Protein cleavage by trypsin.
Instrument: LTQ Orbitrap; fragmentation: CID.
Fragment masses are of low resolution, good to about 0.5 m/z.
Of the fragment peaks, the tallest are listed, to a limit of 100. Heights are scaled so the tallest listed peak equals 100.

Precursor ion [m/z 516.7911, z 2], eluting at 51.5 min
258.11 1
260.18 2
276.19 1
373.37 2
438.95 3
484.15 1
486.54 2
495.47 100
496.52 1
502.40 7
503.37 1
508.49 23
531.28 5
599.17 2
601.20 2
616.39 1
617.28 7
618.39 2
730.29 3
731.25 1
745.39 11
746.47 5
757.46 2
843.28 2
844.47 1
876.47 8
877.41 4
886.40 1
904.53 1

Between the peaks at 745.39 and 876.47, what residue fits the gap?
It works out to 131.08, which fits methionine (M) (residue mass 131.04).

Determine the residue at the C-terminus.
Lysine, K.

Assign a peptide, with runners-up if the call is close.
{"[Carbamyl]-IMKDILEK": "strong"}

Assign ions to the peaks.
745.39 -> y6, 876.47 -> y7, 617.28 -> y5, 502.40 -> y4, 531.28 -> b4, 746.47 -> y6 isotope, 877.41 -> y7 isotope, 438.95 -> y7 2+, 757.46 -> b6, 618.39 -> y5 isotope, 503.37 -> y4 isotope, 276.19 -> y2

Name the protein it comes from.
Heat shock protein HSP 90-alpha (Hsp90aa1, P07901), residues 575 to 582.